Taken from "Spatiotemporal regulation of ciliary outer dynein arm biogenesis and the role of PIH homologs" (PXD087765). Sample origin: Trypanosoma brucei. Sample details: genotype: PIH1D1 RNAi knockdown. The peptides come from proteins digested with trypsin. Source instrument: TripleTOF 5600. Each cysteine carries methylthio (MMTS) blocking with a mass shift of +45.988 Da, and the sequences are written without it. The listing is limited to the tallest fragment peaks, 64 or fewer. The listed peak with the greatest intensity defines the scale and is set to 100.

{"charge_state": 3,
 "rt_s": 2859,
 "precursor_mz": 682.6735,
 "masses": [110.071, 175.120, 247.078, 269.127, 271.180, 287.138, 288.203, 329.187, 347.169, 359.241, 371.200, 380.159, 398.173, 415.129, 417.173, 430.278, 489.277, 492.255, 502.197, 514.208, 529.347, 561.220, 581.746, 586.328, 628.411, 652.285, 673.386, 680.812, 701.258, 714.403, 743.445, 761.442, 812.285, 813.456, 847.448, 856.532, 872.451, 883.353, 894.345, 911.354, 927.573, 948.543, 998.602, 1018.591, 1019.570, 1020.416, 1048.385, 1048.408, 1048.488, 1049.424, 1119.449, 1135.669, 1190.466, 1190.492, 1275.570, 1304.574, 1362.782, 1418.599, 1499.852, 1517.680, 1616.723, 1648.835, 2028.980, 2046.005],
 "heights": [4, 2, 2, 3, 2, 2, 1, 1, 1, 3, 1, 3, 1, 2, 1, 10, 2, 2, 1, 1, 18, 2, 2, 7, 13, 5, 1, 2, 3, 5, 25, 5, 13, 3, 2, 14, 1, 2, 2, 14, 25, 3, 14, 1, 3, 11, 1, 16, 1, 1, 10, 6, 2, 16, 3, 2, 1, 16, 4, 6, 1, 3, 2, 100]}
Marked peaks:
ion	m/z
y1	175.120
y2	288.203
y3	359.241
y4	430.278
y5	529.347
y6	628.411
y7	743.445
y8	856.532
y9	927.573
y10	998.602
y11	1135.669
y13	1362.782
y14	1499.852
y15	1648.835
b4	398.173
b7	812.285
b8	911.354
b9	1048.408
b10	1119.449
b11	1190.492
b12^2	652.285
b13	1418.599
b14	1517.680
b15	1616.723
y2-NH3	271.180
y13-NH3^2	673.386
b4-H2O	380.159
b8-NH3	894.345
a8	883.353
a9	1020.416
p	2046.005
internal-GTQ-H2O	269.127
internal-GTQ	287.138
internal-AALD	371.200
internal-QCH	415.129
imm H	110.071
b9 M+1	1049.424
Putative peptide: (pyro)-QGTQCHQVHAALDVVAALR
Reliability: 99%
Calculated monoisotopic mass: 2044.9935 Da
Share of listed intensity explained: 86%
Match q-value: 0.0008
Taxon: Trypanosoma brucei
Neutral mass: 2044.999 Da